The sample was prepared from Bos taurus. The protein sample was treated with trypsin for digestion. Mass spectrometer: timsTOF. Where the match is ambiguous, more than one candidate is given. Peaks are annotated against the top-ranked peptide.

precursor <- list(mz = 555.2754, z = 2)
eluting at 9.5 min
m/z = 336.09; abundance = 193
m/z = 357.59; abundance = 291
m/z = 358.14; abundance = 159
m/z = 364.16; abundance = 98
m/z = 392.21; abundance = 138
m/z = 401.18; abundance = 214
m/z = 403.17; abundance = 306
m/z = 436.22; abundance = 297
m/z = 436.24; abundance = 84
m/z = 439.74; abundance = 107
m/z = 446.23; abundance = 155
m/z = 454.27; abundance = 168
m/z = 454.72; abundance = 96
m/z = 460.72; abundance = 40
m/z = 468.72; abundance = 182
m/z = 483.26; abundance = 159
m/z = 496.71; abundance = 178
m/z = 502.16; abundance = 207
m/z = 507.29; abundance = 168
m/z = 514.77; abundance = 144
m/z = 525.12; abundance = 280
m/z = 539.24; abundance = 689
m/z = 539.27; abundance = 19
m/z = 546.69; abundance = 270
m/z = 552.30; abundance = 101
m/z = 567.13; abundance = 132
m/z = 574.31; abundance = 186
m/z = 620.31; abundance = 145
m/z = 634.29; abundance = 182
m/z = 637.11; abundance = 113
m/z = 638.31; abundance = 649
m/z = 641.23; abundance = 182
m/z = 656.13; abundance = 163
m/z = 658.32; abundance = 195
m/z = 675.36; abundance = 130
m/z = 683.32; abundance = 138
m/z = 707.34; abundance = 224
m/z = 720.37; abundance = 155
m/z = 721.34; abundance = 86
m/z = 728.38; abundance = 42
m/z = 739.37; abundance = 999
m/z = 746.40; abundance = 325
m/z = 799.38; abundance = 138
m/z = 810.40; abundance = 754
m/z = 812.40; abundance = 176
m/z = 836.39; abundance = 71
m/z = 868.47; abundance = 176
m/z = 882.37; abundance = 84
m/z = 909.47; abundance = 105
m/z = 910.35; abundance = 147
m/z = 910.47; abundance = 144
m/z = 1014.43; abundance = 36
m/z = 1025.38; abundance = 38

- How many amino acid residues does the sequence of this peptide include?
  Residues: 11.

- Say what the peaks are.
  739.37: y7, 810.40: y8, 539.24: y5, 638.31: y6, 746.40: y8-CH4SO, 574.31: y6-CH4SO, 446.23: y9-H2O²⁺, 620.31: y6-H2O, 392.21: y4, 675.36: y7-CH4SO, 909.47: y9

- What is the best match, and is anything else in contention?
  EAVATVM[Oxidation]TGSK (99%)